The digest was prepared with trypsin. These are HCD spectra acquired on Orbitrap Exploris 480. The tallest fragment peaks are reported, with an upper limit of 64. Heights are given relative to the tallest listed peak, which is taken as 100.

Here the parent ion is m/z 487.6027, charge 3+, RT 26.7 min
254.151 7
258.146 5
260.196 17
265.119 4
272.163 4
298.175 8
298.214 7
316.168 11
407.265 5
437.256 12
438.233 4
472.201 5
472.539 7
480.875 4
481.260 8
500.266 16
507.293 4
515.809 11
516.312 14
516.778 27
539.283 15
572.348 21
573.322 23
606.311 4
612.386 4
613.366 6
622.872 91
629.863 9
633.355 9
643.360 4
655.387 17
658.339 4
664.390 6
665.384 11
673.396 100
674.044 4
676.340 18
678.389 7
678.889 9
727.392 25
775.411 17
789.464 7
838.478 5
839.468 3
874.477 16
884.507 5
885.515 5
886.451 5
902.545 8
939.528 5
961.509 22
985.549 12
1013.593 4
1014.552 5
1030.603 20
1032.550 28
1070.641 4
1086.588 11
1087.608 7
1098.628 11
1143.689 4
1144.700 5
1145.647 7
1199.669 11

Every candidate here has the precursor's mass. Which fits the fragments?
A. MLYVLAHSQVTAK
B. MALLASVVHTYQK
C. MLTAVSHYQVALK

B, MALLASVVHTYQK. Matches (b and y ions) = 2 for A, 14 for B and 2 for C.

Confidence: very strong, 99%
Interpreted peaks: {"438.233": "y3+", "539.283": "y4+", "676.340": "y5+", "775.411": "y6+", "874.477": "y7+", "961.509": "y8+", "481.260": "y8++", "1032.550": "y9+", "516.778": "y9++", "1145.647": "y10+", "573.322": "y10++", "629.863": "y11++", "665.384": "y12++", "316.168": "b3+", "258.146": "y2-NH3+", "658.339": "y5-H2O+", "1014.552": "y9-H2O+", "254.151": "int LAS-H2O", "272.163": "int LAS", "298.214": "int ALL"}